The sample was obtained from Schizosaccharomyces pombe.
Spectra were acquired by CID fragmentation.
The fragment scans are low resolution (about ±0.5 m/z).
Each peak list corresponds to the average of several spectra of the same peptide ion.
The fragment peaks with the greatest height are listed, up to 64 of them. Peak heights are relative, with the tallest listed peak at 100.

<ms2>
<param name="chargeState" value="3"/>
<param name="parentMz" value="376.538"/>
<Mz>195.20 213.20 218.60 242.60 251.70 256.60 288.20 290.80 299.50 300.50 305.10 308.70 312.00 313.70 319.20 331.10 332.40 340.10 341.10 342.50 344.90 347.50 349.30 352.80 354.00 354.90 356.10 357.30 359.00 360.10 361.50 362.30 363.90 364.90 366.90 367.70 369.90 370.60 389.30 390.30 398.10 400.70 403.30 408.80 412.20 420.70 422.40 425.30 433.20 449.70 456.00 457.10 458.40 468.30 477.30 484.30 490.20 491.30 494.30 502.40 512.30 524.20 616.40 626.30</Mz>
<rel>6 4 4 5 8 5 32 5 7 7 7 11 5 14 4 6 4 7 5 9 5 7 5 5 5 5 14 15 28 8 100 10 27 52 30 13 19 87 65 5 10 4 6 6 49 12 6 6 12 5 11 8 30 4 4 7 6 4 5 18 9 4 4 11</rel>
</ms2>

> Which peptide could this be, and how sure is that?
{"GHVSMNLTLR": "98%"}

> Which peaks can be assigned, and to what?
288.20 -> y2, 308.70 -> y5++, 313.70 -> b6++, 389.30 -> y3, 390.30 -> y3 isotope, 420.70 -> b8++, 458.40 -> y8-H2O++, 502.40 -> y4, 512.30 -> b5, 616.40 -> y5, 626.30 -> b6

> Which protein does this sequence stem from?
Isocitrate dehydrogenase [NAD] subunit 2, mitochondrial (idh2, Q9USP8), residues 120 to 129.

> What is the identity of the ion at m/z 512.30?
m/z 512.30 is assigned as b5, that is, the first 5 residues (GHVSM), charge 1+.

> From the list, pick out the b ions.
b5, b6 and b8.

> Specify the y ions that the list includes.
y2, y3, y4 and y5.